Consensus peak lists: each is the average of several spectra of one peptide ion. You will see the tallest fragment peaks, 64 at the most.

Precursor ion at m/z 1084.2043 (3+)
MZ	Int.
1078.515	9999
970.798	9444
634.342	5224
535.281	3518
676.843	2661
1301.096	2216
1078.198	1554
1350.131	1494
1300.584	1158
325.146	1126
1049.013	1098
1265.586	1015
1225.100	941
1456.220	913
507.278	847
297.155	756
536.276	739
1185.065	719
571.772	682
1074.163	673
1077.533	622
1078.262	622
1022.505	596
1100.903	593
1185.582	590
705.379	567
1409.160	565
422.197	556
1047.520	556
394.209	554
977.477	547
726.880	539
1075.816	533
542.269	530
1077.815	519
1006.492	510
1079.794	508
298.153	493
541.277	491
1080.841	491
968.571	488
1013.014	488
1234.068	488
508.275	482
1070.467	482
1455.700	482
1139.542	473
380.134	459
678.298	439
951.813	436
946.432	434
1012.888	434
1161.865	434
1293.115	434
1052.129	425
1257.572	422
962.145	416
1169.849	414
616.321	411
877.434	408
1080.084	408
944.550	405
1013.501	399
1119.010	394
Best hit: QGGVPLVAC(+57.02)C(+57.02)IAAAEQSSVPISVHYDHGISK, probability 90%
PTMs: carbamidomethylation on C9 and carbamidomethylation on C10 | Chemical formula: C140H224N40O45S2 | Calculated monoisotopic mass: 3249.5911 Da | Order taken from the database: Q1-G2, G3-L6, A8-C9, C10-A13, A14-E15, Q16-V19, P20-I21, S22-K31
Peak annotations:
325.15  b4-17
422.20  b5-17
535.28  b6-17
536.28  b6-17 isotope
541.28  PLVAC(+57.02) internal
571.77  y10^2
634.34  b7-17
676.84  y12^2
705.38  b8-17
877.43  y16^2
977.48  y18^2
1022.51  y29^3
1078.20  precursor-18^3
1078.52  precursor-17^3
1185.07  y22^2
1185.58  y22^2 isotope
1300.58  y24^2
1301.10  y24^2 isotope
1350.13  y25^2

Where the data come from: Sample species: Zea mays. Method used for fragmentation: CID.